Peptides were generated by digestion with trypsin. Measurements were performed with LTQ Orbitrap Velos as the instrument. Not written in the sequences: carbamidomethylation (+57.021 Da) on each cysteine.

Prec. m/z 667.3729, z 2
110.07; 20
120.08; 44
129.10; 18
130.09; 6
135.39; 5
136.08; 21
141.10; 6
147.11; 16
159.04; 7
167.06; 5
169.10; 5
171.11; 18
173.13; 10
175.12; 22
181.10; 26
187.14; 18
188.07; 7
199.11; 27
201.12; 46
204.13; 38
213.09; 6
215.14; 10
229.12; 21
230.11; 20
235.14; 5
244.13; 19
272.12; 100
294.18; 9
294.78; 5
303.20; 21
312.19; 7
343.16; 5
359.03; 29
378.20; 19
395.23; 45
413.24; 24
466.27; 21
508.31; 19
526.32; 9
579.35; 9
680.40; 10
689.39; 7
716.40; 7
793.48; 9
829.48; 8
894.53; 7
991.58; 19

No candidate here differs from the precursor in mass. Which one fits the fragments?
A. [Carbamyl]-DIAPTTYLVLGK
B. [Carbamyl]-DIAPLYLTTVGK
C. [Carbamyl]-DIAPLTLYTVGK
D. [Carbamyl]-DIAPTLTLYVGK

[Carbamyl]-DIAPTLTLYVGK, choice D.

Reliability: 85%
Labelled peaks: 129.10 y1-H2O | 130.09 y1-NH3 | 136.08 immonium Y | 147.11 y1 | 159.04 b1 | 204.13 y2 | 244.13 a2 | 272.12 b2 | 294.18 internal-PTL-H2O | 303.20 y3 | 312.19 internal-PTL | 343.16 b3 | 378.20 internal-TLY | 413.24 internal-PTLT | 466.27 y4 | 526.32 internal-PTLTL | 579.35 y5 | 680.40 y6 | 793.48 y7 | 894.53 y8 | 991.58 y9